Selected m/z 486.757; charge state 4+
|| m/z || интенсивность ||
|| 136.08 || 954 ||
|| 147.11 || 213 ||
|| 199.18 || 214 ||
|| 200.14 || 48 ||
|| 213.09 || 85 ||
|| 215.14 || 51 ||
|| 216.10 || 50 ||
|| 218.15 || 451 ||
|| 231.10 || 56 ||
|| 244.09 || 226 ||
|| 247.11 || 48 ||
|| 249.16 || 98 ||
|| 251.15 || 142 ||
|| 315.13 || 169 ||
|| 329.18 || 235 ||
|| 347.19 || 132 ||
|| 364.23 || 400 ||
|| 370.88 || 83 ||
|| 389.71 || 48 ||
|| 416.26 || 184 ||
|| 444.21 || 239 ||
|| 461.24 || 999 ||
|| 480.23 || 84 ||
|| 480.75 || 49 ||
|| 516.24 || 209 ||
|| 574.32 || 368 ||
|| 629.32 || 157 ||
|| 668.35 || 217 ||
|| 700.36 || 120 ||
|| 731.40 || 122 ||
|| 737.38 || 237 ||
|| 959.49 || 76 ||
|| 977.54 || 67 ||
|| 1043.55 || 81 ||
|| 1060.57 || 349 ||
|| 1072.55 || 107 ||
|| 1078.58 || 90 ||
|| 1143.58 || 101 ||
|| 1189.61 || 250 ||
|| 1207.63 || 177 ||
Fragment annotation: 136.08 -> imm(Y), 147.11 -> y1, 199.18 -> a2, 200.14 -> y2-H2O, 213.09 -> internal-TE-H2O, 216.10 -> internal-NE-CO, 218.15 -> y2, 231.10 -> internal-TE, 244.09 -> internal-NE, 251.15 -> internal-LH, 315.13 -> internal-NEA, 329.18 -> y3-H2O, 347.19 -> y3, 364.23 -> b3, 444.21 -> y4-NH3, 461.24 -> y4, 574.32 -> y5, 737.38 -> y6, 977.54 -> b8, 1060.57 -> b9-H2O, 1078.58 -> b9, 1189.61 -> b10-H2O, 1207.63 -> b10
Shortlist: {"ILHLKDEQTEYLNEAK": "99%"}
Modifications: none
Theoretical neutral mass: 1943.0000 Da
Explained intensity: 77%
Bond coverage: 9 of 15
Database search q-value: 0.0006
Observed mass: 1942.999 Da
Peptide ends: one end was not made by the enzyme
Residues whose order the peaks leave open: I1-H3, L4-Q8

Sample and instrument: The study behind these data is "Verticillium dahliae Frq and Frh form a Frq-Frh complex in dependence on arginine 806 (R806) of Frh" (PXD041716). Sample species: Verticillium dahliae JR2. Experimental condition: strain: JR2; material: mycelium; medium: simulated xylem medium; time: 2 days; extract: GFP pull-down eluate. The peptides result from digestion with trypsin. Source instrument: Q Exactive HF. The software merged each recognised isotope cluster into one peak at charge 1.